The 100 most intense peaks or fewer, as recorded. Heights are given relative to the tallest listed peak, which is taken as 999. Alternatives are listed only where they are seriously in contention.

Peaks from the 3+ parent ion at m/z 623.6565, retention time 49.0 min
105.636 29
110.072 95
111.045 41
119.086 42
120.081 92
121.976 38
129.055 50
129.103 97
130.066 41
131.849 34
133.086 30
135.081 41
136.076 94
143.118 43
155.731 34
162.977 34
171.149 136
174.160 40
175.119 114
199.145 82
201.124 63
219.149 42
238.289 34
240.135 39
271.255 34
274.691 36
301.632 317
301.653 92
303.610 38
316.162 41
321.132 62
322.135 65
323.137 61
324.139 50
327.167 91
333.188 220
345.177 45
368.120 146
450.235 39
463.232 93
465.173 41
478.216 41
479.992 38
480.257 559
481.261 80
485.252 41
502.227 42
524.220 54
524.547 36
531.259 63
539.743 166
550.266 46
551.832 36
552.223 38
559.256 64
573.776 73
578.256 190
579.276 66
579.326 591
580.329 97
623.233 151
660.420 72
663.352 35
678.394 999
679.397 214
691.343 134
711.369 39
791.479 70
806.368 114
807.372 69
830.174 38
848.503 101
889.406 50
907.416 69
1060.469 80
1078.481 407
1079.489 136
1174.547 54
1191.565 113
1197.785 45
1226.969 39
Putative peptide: DDHPILDTNGIVVFGTR
Estimated confidence: 99%
Formula: C82H129N23O27 | Calculated monoisotopic mass: 1867.9428 Da | Explained intensity: 66% | Bonds covered: 13 of 16 | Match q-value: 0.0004 | Precursor neutral mass: 1867.948 Da | Order not fixed by the main ion series: D1-H3, G15-T16
Ion assignments: 110.072 is imm. H | 120.081 is imm. F | 171.149 is internal VV-CO | 175.119 is y1 | 199.145 is internal VV | 316.162 is y3-NH3 | 333.188 is y3 | 368.120 is b3 | 463.232 is y4-NH3 | 465.173 is b4 | 480.257 is y4 | 481.261 is y4 iso1 | 502.227 is b9-H2O^2 | 539.743 is b10^2 | 550.266 is a5 | 578.256 is b5 | 579.326 is y5 | 580.329 is y5 iso1 | 678.394 is y6 | 679.397 is y6 iso1 | 691.343 is b6 | 791.479 is y7 | 806.368 is b7 | 807.372 is b7 iso1 | 848.503 is y8 | 889.406 is b8-H2O | 907.416 is b8 | 1060.469 is b10-H2O | 1078.481 is b10 | 1079.489 is b10 iso1 | 1174.547 is b11-NH3 | 1191.565 is b11

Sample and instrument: The sample derives from Xenopus laevis. Recorded for this sample: material: calvaria bone (frontoparietal); time: stage NF60 (metamorphic tadpole). Cleaved with trypsin. Fragmentation by HCD; spectra measured on Q Exactive HF-X.